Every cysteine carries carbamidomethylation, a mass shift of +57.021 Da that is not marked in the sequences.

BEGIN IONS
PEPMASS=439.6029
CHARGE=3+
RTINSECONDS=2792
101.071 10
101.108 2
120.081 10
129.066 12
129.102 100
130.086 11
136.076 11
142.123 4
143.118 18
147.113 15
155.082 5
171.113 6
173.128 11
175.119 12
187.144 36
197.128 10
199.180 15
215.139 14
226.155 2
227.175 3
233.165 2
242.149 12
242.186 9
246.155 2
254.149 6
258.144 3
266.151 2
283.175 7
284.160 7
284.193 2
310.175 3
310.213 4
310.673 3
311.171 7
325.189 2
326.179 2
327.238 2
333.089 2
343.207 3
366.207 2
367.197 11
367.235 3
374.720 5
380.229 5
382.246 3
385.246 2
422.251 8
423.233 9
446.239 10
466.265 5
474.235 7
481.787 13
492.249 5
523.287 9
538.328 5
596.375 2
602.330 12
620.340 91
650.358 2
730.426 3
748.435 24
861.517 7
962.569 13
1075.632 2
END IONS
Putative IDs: {"AGLITLKPGVGYK": 0.99}
Modifications: none | Formula: C62H105N15O16 | Bond coverage: 11 of 12 | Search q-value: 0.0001 | Measured neutral mass: 1315.787 Da
Identified fragments: y1 (147.113); y2 (310.175); y3 (367.197); y4 (466.265); y5 (523.287); y6 (620.340); y6^2+ (310.673); y7 (748.435); y7^2+ (374.720); y8 (861.517); y9 (962.569); y9^2+ (481.787); y10^2+ (538.328); b2 (129.066); b3 (242.149); y1-18 (129.102); y1-17 (130.086); y7-17^2+ (366.207); a2 (101.071); int(GL-28) (143.118); int(PG) (155.082); int(GL) (171.113); int(IT-28) (187.144); int(IT-18) (197.128); int(LI-28) (199.180); int(IT) (215.139); int(KP) (226.155); int(LI) (227.175); int(LK) (242.186); int(PGV) (254.149); int(KPG) (283.175); int(PGVG) (311.171); int(KPGV) (382.246); int(GLIT) (385.246); int(PGVGY) (474.235); K immonium (101.108); Y immonium (136.076)

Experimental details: Enzyme: trypsin. Spectra from Q Exactive, fragmentation method HCD.